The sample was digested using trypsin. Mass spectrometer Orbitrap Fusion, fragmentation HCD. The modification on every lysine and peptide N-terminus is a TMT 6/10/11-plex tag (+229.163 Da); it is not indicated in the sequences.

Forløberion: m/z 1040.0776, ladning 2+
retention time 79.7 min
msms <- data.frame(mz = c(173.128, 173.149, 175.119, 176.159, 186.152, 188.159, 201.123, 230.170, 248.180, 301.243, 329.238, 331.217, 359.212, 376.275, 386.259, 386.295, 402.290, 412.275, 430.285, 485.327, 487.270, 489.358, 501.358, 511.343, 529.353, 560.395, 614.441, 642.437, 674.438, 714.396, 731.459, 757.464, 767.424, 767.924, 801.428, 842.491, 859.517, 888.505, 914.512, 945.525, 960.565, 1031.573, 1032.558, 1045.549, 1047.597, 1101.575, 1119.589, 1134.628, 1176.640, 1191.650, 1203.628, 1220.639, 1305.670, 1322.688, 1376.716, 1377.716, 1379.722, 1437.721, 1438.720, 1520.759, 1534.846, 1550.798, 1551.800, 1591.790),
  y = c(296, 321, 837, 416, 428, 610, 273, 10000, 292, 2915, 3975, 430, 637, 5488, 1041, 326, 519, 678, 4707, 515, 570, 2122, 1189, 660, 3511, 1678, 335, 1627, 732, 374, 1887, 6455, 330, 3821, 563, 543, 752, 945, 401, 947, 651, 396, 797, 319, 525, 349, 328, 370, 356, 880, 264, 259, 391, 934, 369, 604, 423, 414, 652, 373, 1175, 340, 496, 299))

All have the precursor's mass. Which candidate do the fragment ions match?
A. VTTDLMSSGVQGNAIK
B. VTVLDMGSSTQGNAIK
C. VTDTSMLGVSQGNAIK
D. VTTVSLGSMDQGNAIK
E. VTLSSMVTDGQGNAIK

B, sequence VTVLDMGSSTQGNAIK. Matched b and y ions stand at 9 for A, 23 for B, 11 for C, 9 for D and 10 for E.

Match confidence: 99%
Matched peaks:
- 173.128: internal TV-CO
- 201.123: internal TV
- 230.170: tag ion
- 301.243: a1
- 329.238: b1
- 376.275: y1
- 402.290: a2
- 412.275: b2-H2O
- 430.285: b2
- 489.358: y2
- 501.358: a3
- 511.343: b3-H2O
- 529.353: b3
- 560.395: y3
- 614.441: a4
- 642.437: b4
- 674.438: y4
- 731.459: y5
- 757.464: b5
- 842.491: y6-NH3
- 859.517: y6
- 888.505: b6
- 945.525: b7
- 960.565: y7
- 1031.573: prec-NH3 2+
- 1032.558: b8
- 1047.597: y8
- 1101.575: b9-H2O
- 1119.589: b9
- 1134.628: y9
- 1191.650: y10
- 1220.639: b10
- 1305.670: y11-NH3
- 1322.688: y11
- 1437.721: y12
- 1438.720: y12 isotope
- 1550.798: y13
- 1551.800: y13 isotope